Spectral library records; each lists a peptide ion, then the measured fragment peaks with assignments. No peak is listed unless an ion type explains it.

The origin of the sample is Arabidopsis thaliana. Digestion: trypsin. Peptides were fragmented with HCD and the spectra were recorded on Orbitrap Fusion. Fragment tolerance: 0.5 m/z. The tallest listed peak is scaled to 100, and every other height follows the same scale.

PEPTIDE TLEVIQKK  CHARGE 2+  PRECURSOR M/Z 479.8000
215.1	53	b2
257.2	13	y2-H2O
275.3	14	y2
344.2	23	b3
373.0	11	y6²⁺
385.3	13	y3-H2O
403.3	14	y3
429.3	9	y7²⁺
443.2	5	b4
516.4	21	y4
517.3	6	y4 M+1
598.4	7	y5-NH3
615.3	33	y5
726.5	12	y6-H2O
727.5	16	y6-NH3
744.4	100	y6
857.5	6	y7
Estimated probability: 0.99

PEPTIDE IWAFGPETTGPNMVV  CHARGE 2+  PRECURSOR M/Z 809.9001
217.1	43	y2
272.2	57	a2
300.3	100	b2
371.2	66	b3
490.3	36	a4
518.3	55	b4
902.3	25	b8
1060.5	50	b10
1271.7	58	b12
Estimated probability: 0.99

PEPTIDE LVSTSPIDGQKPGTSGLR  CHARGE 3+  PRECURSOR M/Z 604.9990
213.1	27	b2
344.3	6	y7²⁺
432.2	6	y4
534.3	25	y16³⁺
558.3	9	y11²⁺
614.8	6	y12²⁺
663.5	65	y13²⁺
687.4	25	y7
688.2	12	y7 M+1
706.8	20	y14²⁺
748.6	9	y15-H2O²⁺
757.9	12	y15²⁺
791.9	8	y16-H2O²⁺
801.1	100	y16²⁺
815.3	10	y8
850.6	7	y17²⁺
1000.5	19	y10
1115.6	7	y11
1228.7	6	y12
Estimated probability: 0.99